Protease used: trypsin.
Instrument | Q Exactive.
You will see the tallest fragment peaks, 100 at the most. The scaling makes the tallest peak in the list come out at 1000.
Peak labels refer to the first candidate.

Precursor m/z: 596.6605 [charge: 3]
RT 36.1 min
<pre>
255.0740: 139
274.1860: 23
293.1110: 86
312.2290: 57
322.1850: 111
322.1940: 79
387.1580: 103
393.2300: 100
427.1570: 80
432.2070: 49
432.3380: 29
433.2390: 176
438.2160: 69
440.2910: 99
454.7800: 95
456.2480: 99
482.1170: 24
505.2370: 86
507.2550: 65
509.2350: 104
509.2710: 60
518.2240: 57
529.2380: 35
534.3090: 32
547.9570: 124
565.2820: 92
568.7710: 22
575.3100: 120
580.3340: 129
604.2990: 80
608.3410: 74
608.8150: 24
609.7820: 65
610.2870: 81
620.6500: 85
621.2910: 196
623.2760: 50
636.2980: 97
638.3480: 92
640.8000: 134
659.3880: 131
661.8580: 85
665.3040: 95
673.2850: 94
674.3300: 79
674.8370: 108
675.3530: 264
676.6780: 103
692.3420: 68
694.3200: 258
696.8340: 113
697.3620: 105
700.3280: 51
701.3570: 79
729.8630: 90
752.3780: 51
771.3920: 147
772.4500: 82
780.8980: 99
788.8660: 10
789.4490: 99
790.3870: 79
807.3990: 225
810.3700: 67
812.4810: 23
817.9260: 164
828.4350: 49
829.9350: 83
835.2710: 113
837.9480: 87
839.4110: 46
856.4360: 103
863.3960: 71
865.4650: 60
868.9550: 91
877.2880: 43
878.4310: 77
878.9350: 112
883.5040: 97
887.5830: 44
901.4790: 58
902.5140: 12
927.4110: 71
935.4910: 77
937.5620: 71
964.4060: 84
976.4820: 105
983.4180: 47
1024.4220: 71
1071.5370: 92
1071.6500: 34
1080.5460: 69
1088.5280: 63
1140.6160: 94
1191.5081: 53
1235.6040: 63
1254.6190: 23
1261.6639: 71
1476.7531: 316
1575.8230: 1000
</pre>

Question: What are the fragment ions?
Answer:
322.19 y2 +FR
623.28 y5 +ADD
694.32 y6 +A
807.40 y7 +L
935.49 y8 +K
1235.60 y11 +DNA
674.84 y12(2+) +I
1476.75 y13 +Q
1575.82 y14 +V
837.95 y15(2+) +V
312.23 b3 +LVV
440.29 b4 +Q
790.39 y7-17
609.78 y11-17(2+)
729.86 y13-18(2+)
456.25 int(VQID)
610.29 y11-17(2+)+i

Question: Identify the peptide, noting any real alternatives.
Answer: {"LVVQIDNAKLAADDFR": "99%"}

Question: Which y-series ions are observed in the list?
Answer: y2, y5, y6, y7, y8, y11, y12, y13, y14 and y15.